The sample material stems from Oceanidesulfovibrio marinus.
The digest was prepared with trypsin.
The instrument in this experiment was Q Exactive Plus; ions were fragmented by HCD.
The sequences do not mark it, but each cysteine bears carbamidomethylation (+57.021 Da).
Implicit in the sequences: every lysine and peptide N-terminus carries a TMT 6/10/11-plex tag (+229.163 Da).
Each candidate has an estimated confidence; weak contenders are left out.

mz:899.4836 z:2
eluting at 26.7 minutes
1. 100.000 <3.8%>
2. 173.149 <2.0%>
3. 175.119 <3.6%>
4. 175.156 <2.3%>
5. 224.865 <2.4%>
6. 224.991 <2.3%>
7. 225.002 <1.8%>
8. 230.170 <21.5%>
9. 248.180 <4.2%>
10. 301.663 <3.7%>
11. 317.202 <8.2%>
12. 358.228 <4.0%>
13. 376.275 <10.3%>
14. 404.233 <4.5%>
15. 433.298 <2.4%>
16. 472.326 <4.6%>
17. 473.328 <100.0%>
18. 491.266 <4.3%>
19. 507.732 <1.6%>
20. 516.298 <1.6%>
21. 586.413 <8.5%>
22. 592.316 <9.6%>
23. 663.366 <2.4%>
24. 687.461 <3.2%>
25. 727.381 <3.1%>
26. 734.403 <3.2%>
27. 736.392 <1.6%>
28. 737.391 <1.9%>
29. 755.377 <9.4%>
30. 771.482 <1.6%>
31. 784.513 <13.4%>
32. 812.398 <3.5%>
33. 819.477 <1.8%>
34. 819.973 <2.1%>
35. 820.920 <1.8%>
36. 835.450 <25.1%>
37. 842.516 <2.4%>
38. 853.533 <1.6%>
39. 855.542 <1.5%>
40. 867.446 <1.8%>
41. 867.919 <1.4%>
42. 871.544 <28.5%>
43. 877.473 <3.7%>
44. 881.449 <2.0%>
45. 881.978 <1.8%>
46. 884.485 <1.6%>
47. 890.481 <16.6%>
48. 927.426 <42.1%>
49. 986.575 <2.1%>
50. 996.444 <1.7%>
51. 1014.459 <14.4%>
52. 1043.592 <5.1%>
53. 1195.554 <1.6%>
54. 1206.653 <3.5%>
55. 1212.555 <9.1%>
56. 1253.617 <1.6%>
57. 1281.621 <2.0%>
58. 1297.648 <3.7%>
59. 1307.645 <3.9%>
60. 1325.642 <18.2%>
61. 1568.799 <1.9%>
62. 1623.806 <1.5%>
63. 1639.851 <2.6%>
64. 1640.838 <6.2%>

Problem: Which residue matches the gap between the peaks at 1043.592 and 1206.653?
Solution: That is a gap of 163.061, so it matches tyrosine (Y) (residue mass 163.063).

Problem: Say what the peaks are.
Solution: y1 +K 376.275, y2 +P 473.328, y3 +L 586.413, y4 +T 687.461, y5 +P 784.513, y6 +S 871.544, y7 +D 986.575, y8 +G 1043.592, y9 +Y 1206.653, b1 +S 317.202, b2 +S 404.233, b3 +S 491.266, b4 +T 592.316, b5 +Y 755.377, b6 +G 812.398, b7 +D 927.426, b8 +S 1014.459, b10 +PT 1212.555, b11 +L 1325.642, y6-H2O 853.533, b8-H2O 996.444, a5 727.381, a11 1297.648, p-H2O 2+ 890.481, tag ion 230.170

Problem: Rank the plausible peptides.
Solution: SSSTYGDSPTLPK
Certainty: firm